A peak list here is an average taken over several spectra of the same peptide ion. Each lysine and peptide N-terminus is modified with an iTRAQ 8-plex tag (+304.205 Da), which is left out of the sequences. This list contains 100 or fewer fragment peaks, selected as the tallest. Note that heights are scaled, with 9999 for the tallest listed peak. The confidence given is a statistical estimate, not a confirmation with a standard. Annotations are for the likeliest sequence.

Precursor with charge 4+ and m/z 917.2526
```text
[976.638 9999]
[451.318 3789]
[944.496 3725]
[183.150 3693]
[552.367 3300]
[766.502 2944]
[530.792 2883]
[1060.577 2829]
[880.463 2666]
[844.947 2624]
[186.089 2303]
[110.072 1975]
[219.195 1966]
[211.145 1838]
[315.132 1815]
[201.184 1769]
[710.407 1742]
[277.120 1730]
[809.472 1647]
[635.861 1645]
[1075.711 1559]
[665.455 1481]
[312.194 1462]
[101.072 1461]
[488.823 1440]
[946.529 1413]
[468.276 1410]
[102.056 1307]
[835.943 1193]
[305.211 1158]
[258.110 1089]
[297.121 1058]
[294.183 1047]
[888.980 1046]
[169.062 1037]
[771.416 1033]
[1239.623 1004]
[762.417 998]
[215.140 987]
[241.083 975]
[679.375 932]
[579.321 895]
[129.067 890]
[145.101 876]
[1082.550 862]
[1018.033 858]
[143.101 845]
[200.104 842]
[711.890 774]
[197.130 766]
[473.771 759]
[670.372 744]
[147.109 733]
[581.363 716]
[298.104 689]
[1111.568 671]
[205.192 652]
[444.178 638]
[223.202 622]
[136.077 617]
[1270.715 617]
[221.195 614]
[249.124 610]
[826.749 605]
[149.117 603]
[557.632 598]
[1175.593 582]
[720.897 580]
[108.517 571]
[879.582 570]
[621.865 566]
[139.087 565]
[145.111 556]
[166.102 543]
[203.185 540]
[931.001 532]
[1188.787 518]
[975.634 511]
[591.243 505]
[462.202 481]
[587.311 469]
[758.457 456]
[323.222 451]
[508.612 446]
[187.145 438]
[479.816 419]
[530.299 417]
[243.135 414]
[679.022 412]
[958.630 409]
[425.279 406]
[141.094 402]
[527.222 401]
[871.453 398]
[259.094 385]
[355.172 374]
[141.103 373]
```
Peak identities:
451.32 y1 +K
552.37 y2 +T
665.46 y3 +L
766.50 y4 +T
879.58 y5 +I
976.64 y6 +P
488.82 y6²⁺
1075.71 y7 +V
1188.79 y8 +I
468.28 b1 +Y
581.36 b2 +I
710.41 b3 +E
809.47 b4 +V
946.53 b5 +H
473.77 b5²⁺
1060.58 b6 +N
530.79 b6²⁺
579.32 b7²⁺ +P
1270.72 b8 +L
635.86 b8²⁺
679.38 b9²⁺ +S
844.95 b12²⁺ +TTE
880.46 b13²⁺ +A
944.50 b14²⁺ +Q
1018.03 b15²⁺ +F
1082.55 b16²⁺ +E
1239.62 b19²⁺ +GQE
958.63 y6-H2O
479.82 y6-H2O²⁺
670.37 b9-H2O²⁺
720.90 b10-H2O²⁺
771.42 b11-H2O²⁺
835.94 b12-H2O²⁺
871.45 b13-H2O²⁺
183.15 internal PL-CO
186.09 internal GQ
187.15 internal IT-CO
197.13 internal VP
200.10 internal AQ
211.15 internal PL
215.14 internal IT
243.14 internal IE
249.12 internal FE-CO
258.11 internal QE
277.12 internal FE
294.18 internal PIT-H2O
297.12 internal EGQ-H2O
312.19 internal PIT
315.13 internal EGQ
425.28 internal PITL
444.18 internal EGQE
462.20 internal QFEG
101.07 Q immonium
102.06 E immonium
110.07 H immonium
136.08 Y immonium
305.21 cleaved tag
Shortlist:
1. YIEVHNPLSTTEAQFEGQEIVPITLTK (0.99)
Chemical formula: C152[13C]14H265N39[15N]2O51
Monoisotopic mass: 3664.9814 Da
Explained intensity: 76%
Backbone bonds with an ion: 22 of 26
Organism: Escherichia coli
Residues the ladder does not order: T10-E12, G17-E19

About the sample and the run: The biological source of the sample is Escherichia coli. Acquired with HCD fragmentation.